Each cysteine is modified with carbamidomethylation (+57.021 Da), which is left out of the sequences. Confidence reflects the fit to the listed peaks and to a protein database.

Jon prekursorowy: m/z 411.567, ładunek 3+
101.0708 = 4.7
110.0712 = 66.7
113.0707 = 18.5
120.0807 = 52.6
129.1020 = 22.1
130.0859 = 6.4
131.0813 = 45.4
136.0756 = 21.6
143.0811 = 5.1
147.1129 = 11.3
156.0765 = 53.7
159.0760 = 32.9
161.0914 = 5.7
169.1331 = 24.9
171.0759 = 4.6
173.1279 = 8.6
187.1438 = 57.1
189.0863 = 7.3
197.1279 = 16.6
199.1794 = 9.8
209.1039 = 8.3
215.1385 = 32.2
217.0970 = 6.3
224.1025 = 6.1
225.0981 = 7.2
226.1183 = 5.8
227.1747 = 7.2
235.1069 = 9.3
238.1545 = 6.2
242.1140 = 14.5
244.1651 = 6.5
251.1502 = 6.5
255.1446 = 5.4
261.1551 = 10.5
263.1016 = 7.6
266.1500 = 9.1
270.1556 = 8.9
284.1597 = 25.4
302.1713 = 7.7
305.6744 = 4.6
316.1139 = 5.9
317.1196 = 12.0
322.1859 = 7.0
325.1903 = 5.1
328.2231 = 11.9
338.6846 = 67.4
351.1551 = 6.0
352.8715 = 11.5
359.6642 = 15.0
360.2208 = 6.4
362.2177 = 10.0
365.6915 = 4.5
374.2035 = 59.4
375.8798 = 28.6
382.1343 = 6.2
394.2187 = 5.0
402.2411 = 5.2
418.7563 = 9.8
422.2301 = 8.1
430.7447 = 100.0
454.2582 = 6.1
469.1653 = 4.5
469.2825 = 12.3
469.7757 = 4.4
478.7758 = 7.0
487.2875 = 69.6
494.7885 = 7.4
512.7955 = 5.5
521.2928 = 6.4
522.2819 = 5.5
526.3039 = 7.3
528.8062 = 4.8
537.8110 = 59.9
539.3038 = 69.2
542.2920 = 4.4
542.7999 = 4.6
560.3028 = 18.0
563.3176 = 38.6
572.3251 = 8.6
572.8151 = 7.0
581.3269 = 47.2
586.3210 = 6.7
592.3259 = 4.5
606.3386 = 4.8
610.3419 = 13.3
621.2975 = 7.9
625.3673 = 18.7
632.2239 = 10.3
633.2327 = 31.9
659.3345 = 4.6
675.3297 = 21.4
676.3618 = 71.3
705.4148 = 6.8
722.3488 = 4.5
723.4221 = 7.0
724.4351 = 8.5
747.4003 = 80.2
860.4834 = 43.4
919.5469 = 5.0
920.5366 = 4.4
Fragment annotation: [(156.0765, "y1 +H"), (255.1446, "y2 +V"), (539.3038, "y4 +QR"), (270.1556, "y4²⁺"), (676.3618, "y5 +H"), (338.6846, "y5²⁺"), (747.4003, "y6 +A"), (374.2035, "y6²⁺"), (860.4834, "y7 +L"), (430.7447, "y7²⁺"), (487.2875, "y8²⁺ +L"), (325.1903, "y8³⁺"), (537.8110, "y9²⁺ +T"), (581.3269, "y10²⁺ +S"), (159.0760, "b2 +AS"), (394.2187, "y3-NH3"), (521.2928, "y4-H2O"), (522.2819, "y4-NH3"), (659.3345, "y5-NH3"), (365.6915, "y6-NH3²⁺"), (422.2301, "y7-NH3²⁺"), (478.7758, "y8-NH3²⁺"), (528.8062, "y9-H2O²⁺"), (572.3251, "y10-H2O²⁺"), (572.8151, "y10-NH3²⁺"), (242.1140, "b3-H2O"), (131.0813, "a2"), (161.0914, "internal ST-CO"), (171.0759, "internal ST-H2O"), (187.1438, "internal TL-CO"), (189.0863, "internal ST"), (197.1279, "internal TL-H2O"), (199.1794, "internal LL-CO"), (209.1039, "internal AH"), (215.1385, "internal TL"), (227.1747, "internal LL"), (284.1597, "internal STL-H2O"), (302.1713, "internal STL"), (322.1859, "internal LAH"), (328.2231, "internal TLL"), (101.0708, "imm(Q)"), (110.0712, "imm(H)")]
Sequence: ASTLLAHQRVH [99%]
PTMs: none
Elemental formula: C53H89N19O15
Matched intensity: 64%
Specificity: one end was not made by the enzyme
Order not fixed by the main ion series: Q8-R9

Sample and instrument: Experimental condition: run type: standard; material: synthetic tryptic peptide pool. Fragmentation by HCD; spectra measured on Orbitrap Fusion ETD. Origin: chemical peptide synthesis.